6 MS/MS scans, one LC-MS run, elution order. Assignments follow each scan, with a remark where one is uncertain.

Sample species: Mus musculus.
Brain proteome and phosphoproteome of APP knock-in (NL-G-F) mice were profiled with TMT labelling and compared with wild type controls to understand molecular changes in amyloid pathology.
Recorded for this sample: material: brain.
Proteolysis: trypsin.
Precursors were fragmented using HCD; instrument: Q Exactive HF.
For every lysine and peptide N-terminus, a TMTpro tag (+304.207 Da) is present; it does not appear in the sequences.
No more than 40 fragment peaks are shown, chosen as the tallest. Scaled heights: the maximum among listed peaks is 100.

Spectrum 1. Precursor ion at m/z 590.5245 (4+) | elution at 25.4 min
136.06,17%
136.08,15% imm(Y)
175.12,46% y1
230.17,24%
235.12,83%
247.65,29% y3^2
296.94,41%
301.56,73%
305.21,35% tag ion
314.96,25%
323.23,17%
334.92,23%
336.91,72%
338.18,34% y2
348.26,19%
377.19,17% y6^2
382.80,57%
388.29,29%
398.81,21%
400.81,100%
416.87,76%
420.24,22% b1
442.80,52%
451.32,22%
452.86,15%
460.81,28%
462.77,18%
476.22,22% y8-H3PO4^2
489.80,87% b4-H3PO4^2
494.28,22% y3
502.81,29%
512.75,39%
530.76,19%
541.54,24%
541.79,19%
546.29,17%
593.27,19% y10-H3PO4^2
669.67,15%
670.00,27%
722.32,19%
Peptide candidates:
1. DKGS[Phospho]PHS[Phospho]EGSDRYR 85%
2. DKGS[Phospho]PHSEGS[Phospho]DRYR 10%
Positional isomers that this scan does not fully resolve.
Share of listed intensity explained: 25%

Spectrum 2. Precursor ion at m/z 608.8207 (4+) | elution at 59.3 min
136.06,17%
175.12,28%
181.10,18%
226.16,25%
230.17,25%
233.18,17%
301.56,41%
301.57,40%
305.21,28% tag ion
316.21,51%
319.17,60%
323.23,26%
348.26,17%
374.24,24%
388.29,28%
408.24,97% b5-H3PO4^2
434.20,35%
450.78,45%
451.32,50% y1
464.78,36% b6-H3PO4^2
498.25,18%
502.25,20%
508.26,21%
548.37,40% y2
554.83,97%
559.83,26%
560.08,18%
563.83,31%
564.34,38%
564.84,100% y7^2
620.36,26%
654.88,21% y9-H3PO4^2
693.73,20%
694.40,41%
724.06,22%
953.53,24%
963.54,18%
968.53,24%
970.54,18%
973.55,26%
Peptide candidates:
1. S[Phospho]RTPSLPT[Phospho]PPTREPK 35%
2. SRTPS[Phospho]LPT[Phospho]PPTREPK 25%
3. SRT[Phospho]PSLPT[Phospho]PPTREPK 10%
4. S[Phospho]RTPSLPTPPT[Phospho]REPK 5%
5. other 25%
Positional isomers that this scan does not fully resolve.

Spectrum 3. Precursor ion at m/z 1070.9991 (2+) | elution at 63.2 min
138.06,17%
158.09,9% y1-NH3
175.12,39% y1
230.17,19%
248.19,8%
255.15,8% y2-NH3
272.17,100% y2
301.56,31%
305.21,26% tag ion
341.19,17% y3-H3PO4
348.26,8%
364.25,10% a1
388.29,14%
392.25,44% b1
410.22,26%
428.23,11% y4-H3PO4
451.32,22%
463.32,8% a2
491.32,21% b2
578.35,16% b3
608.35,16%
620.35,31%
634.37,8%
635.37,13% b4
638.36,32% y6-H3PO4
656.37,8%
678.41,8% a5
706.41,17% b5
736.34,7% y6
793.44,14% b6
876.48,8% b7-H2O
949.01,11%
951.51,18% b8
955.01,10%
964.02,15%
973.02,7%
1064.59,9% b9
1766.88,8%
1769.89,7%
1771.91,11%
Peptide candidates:
1. SVSGASTGLSSS[Phospho]PLSS[Phospho]PR 75%
2. SVSGASTGLS[Phospho]SSPLSS[Phospho]PR 10%
3. SVSGASTGLSS[Phospho]SPLSS[Phospho]PR 10%
Positional isomers that this scan does not fully resolve.

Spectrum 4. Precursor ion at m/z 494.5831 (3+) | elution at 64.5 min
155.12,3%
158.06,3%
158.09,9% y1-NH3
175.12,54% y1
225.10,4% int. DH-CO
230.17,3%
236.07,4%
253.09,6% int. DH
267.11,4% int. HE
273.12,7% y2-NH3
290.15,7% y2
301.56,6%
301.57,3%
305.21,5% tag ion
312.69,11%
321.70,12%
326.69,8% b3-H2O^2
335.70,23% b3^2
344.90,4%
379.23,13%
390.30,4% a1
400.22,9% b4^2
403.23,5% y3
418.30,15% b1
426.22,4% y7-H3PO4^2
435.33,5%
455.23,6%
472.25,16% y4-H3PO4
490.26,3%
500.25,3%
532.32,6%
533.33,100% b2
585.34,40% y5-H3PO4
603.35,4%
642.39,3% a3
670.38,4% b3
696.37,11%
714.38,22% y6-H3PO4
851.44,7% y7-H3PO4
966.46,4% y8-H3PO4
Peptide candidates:
1. LDHELS[Phospho]LDR 99%
Share of listed intensity explained: 78%

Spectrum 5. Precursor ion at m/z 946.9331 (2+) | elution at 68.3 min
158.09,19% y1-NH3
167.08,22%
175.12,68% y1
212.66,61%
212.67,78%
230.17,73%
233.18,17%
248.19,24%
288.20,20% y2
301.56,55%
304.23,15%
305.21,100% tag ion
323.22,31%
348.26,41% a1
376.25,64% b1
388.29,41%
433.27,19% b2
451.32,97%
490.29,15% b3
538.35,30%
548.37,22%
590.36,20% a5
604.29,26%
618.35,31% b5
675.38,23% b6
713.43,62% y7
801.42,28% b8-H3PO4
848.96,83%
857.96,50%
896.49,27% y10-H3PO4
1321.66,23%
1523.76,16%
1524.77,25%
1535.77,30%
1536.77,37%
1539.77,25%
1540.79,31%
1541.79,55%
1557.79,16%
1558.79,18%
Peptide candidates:
1. AGGGAGGS[Phospho]GGS[Phospho]GPSAILR 85%
2. AGGGAGGS[Phospho]GGSGPS[Phospho]AILR 10%
Positional isomers that this scan does not fully resolve.
Share of listed intensity explained: 35%

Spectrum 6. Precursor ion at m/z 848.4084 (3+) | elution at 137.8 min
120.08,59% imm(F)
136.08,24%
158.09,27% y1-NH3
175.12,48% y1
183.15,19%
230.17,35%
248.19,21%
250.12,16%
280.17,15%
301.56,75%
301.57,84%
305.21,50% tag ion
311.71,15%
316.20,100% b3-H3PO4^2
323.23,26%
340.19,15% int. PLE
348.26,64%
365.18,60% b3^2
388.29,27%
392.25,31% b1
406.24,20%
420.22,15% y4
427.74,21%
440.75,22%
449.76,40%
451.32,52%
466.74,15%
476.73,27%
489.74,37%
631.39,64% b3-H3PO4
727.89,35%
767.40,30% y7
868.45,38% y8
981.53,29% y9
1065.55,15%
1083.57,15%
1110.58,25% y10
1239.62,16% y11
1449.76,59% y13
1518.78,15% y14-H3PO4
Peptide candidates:
1. SRT[Phospho]PTS[Phospho]PLEELTSLFTSGR 95%
Share of listed intensity explained: 49%